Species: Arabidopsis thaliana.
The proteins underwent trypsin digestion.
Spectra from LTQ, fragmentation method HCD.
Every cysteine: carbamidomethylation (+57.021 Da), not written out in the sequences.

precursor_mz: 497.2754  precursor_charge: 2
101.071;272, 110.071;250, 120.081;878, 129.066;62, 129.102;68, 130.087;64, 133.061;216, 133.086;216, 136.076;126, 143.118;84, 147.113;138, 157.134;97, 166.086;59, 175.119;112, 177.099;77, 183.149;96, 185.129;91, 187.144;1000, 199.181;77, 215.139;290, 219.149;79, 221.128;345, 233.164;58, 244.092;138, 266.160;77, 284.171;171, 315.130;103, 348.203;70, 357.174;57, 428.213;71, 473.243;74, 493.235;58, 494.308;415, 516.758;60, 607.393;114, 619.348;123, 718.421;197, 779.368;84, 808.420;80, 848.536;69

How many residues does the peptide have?
A total of 9 residues.

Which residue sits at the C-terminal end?
Lysine, K.

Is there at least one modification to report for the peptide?
None to report.

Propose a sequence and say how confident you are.
AGFVEMLVK, 99%

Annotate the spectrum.
120.081 imm F, 101.071 a2, 718.421 y6, 147.113 y1, 619.348 y5, 473.243 int(VEML), 129.102 y1-H2O, 130.087 y1-NH3, 129.066 b2

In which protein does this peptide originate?
N-terminal acetyltransferase B complex auxiliary subunit NAA25 (NAA25, F4KEY9), residues 454 to 462 (not unique: other genes encoding it, 5).

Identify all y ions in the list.
y1, y5 and y6.